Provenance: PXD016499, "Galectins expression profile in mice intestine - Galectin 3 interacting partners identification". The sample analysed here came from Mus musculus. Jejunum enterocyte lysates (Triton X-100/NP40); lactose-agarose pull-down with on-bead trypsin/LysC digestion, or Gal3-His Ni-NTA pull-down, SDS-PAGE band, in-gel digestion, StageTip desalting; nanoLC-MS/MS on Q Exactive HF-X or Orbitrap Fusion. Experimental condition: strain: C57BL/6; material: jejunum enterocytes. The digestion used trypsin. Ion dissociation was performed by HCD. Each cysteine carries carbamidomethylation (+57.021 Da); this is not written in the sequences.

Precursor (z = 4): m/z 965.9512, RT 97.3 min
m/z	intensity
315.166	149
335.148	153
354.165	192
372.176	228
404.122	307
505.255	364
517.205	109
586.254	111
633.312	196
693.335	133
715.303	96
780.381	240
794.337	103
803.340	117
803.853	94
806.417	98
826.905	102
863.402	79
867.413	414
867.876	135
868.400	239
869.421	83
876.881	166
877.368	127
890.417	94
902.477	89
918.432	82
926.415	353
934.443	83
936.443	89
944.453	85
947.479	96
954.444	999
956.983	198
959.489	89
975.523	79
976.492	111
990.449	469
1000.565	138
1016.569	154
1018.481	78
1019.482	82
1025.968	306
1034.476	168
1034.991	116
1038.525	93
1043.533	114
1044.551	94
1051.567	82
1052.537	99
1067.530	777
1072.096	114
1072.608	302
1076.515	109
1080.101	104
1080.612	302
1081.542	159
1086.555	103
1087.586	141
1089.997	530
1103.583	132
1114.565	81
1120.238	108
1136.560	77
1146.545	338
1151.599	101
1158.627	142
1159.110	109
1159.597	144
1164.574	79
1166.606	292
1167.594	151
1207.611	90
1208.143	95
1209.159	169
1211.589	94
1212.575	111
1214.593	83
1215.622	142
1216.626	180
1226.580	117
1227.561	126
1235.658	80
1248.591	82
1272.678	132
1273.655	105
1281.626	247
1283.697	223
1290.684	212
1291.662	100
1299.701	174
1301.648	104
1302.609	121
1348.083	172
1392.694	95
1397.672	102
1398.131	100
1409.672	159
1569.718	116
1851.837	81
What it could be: {"[+42.0106]-ASPASTNPAHDHFETFVQAQLCQDVLSSFQGLCR": "confident, 99%"}
Molecular formula: C166H250N48O55S2
Monoisotopic mass: 3859.7683 Da
Mass error: +1.9 ppm
Explained intensity: 44%
Cleavages seen: 17 of 33
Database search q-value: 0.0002
Observed mass: 3859.776 Da
Order not shown by the fragments: A1-T15, G31-L32, C33-R34
Identified fragments: y2 = 335.148 | internal CQD = 404.122 | y4 = 505.255 | internal LCQD = 517.205 | y5 = 633.312 | y6 = 780.381 | b15-H2O(2+) = 794.337 | b15(2+) = 803.340 | y7 = 867.413 | b16-H2O(2+) = 867.876 | b16(2+) = 876.881 | b17(2+) = 926.415 | y8-H2O = 936.443 | y8 = 954.444 | b18(2+) = 990.449 | b19(2+) = 1025.968 | y9 = 1067.530 | b20(2+) = 1089.997 | b21(2+) = 1146.545 | y10 = 1166.606 | y11 = 1281.626 | b24(2+) = 1348.083 | y12 = 1409.672 | y13 = 1569.718 | b17 = 1851.837